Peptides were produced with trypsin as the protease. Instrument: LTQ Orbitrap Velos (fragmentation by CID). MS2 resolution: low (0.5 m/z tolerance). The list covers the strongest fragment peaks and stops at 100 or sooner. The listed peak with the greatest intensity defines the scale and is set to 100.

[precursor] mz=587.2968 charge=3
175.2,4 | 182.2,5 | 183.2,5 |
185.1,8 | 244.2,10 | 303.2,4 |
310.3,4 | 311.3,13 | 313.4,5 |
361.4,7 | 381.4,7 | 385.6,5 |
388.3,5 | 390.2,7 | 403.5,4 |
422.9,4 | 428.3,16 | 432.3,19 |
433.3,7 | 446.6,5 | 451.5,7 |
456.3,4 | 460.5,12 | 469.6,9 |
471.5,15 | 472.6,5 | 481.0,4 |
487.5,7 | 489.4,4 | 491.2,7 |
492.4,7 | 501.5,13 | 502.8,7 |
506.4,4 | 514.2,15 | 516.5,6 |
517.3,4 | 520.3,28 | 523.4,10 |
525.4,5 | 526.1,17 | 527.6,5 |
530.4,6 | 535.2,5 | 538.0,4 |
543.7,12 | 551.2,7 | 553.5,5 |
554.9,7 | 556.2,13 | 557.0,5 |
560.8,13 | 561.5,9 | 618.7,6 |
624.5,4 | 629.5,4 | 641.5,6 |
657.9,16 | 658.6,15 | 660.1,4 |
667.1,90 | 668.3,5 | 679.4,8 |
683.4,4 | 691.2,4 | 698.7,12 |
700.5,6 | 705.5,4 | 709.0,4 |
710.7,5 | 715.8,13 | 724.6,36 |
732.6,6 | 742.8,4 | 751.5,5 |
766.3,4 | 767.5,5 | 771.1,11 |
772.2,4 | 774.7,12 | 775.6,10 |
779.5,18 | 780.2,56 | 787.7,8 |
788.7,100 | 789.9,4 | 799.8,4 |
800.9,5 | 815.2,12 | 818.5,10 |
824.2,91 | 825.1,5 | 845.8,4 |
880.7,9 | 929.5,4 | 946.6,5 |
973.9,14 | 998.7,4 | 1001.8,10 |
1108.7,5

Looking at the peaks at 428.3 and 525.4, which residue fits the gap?
It works out to 97.1, which fits proline (P) (residue mass 97.1).

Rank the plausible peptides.
IAQDPKGLGTW(diox)EAWR, probability 90%

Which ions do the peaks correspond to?
y13²⁺ (788.7); y14²⁺ (824.2); y11²⁺ (667.1); y12²⁺ (724.6); y3 (432.3); y5 (779.5); y8²⁺ or y13³⁺ (526.1); b4 (428.3); y11-H2O²⁺ (657.9); y7-H2O²⁺ (460.5); y7²⁺ (469.6); b9 or y6 (880.7); b2 (185.1); y3+i (433.3); y2 (361.4); b5 (525.4); y1 (175.2)

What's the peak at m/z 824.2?
Peak at m/z 824.2, assigned y14²⁺: the last 14 residues (AQDPKGLGTWEAWR), charge 2+.